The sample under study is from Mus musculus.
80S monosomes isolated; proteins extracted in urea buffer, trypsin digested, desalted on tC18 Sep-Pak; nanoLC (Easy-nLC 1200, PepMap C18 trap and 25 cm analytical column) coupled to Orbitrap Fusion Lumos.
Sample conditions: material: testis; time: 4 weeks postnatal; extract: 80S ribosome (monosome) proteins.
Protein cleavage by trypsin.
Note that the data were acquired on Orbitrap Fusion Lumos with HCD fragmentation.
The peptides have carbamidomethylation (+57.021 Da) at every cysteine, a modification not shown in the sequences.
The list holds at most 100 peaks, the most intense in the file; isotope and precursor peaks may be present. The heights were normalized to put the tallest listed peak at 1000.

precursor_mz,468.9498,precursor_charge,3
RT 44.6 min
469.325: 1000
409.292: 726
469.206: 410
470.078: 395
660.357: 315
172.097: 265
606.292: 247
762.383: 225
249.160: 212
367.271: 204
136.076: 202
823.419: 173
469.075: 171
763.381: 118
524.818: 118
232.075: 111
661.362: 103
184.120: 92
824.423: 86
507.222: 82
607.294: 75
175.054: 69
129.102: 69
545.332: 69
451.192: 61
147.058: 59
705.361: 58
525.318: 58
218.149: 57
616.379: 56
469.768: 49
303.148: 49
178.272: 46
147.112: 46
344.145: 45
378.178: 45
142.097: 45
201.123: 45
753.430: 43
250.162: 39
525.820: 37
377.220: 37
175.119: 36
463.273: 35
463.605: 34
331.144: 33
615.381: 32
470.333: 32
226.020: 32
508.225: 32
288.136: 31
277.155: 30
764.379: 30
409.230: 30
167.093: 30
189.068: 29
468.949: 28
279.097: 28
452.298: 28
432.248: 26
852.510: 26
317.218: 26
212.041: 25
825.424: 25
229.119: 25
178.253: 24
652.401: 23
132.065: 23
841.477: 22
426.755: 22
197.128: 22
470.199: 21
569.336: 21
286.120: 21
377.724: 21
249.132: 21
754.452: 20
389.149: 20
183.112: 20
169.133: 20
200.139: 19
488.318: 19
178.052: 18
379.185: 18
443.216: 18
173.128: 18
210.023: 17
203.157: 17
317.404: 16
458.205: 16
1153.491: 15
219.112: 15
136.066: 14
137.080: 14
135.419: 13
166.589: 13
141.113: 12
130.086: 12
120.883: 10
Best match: KDIPVVHQLLSR (confidence 0.90)
Error: +1.9 ppm
Explained intensity: 8%
Bond coverage: 6 of 11
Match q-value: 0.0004
Source protein: Glycylpeptide N-tetradecanoyltransferase 1 (Nmt1, O70310)
Location: 344-355
Organism: Mus musculus
Measured neutral mass: 1403.828 Da
Order not shown by the fragments: K1-I3, P4-V5, L9-S11
Marked peaks: 175.12 y1, 377.22 y6^2, 377.72 y6^2 isotope, 426.76 y7^2, 463.27 precursor-NH3^3, 463.61 precursor-NH3^3 isotope, 468.95 precursor^3, 488.32 y4, 524.82 y9^2, 525.32 y9^2 isotope, 525.82 y9^2 2nd isotope, 616.38 y5, 652.40 b6, 753.43 y6, 852.51 y7
Apparently also in the isolation window: LYDIDVAK, 2+, precursor 468.76. Ions: 147.11 y1, 218.15 y2, 277.16 b2, 317.22 y3, 432.25 y4, 545.33 y5, 660.36 y6, 823.42 y7